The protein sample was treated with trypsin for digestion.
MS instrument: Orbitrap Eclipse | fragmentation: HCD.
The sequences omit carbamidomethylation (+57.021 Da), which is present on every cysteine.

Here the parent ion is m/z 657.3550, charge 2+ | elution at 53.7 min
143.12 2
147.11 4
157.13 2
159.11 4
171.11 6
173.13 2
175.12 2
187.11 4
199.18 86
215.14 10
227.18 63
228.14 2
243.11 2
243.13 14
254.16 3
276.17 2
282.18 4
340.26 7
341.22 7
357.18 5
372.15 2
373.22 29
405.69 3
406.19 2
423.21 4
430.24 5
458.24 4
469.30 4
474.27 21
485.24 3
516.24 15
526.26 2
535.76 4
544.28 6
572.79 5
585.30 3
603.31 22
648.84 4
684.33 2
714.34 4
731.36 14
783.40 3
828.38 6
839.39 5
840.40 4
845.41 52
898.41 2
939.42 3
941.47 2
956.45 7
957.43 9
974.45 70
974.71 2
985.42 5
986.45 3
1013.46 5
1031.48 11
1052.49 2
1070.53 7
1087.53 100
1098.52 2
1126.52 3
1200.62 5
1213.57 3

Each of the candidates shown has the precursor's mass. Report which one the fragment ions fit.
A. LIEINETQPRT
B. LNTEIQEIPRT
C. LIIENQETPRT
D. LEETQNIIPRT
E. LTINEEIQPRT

Candidate C: LIIENQETPRT. Matched b and y ion counts: 10 for A, 4 for B, 14 for C, 4 for D and 4 for E.

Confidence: high
Assignments:
- y(9), 1087.53
- a(2), 199.18
- y(8), 974.45
- b(2), 227.18
- y(7), 845.41
- y(3), 373.22
- y(5), 603.31
- y(4), 474.27
- y(6), 731.36
- IE internal, 243.13
- IE-CO internal, 215.14
- y(8)-NH3, 957.43
- b(3), 340.26
- y(8)-H2O, 956.45
- y(9)++, 544.28
- y(7)-NH3, 828.38
- y(6)-H2O++, 357.18
- y(10), 1200.62
- y(7)++, 423.21
- b(4), 469.30
- p-NH3++, 648.84
- y(6)-NH3, 714.34
- y(5)-H2O, 585.30
- PR internal, 254.16
- IENQ internal, 485.24
- ENQ internal, 372.15
- NQ internal, 243.11
- y(2), 276.17